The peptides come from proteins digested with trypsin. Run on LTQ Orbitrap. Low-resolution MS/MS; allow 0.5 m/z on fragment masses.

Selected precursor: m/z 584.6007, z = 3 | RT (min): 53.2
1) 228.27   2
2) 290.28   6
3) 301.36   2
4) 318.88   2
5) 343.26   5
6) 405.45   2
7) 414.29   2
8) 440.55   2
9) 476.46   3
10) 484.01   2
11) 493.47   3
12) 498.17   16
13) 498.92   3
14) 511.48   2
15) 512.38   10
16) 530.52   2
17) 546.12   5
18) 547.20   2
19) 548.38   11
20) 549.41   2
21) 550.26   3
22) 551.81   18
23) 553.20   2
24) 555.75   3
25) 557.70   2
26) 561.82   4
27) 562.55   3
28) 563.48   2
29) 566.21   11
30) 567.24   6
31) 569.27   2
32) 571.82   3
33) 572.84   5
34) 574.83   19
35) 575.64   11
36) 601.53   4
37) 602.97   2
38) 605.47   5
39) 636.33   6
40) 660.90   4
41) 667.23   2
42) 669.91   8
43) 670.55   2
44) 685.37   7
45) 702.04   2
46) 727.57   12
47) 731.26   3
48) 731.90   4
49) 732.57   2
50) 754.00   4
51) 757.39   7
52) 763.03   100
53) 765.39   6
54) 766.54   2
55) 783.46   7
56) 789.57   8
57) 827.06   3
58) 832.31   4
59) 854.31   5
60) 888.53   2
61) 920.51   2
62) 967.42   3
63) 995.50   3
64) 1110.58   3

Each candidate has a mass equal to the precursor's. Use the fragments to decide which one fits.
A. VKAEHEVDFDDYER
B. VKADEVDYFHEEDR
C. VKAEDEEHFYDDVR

B fits best. Matched b and y ions: 5 for A, 22 for B and 8 for C.

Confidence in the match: very strong
Peak annotations: [(228.27, "b2"), (290.28, "y2"), (414.29, "b4"), (498.17, "y7++"), (548.38, "y4"), (549.41, "y4 isotope"), (551.81, "y13+++"), (555.75, "y8++"), (605.47, "y9++"), (669.91, "y10++"), (685.37, "y5"), (727.57, "y11++"), (731.90, "b12++"), (757.39, "b7"), (763.03, "y12++"), (789.57, "b13++"), (827.06, "y13++"), (832.31, "y6"), (920.51, "b8"), (995.50, "y7"), (1110.58, "y8")]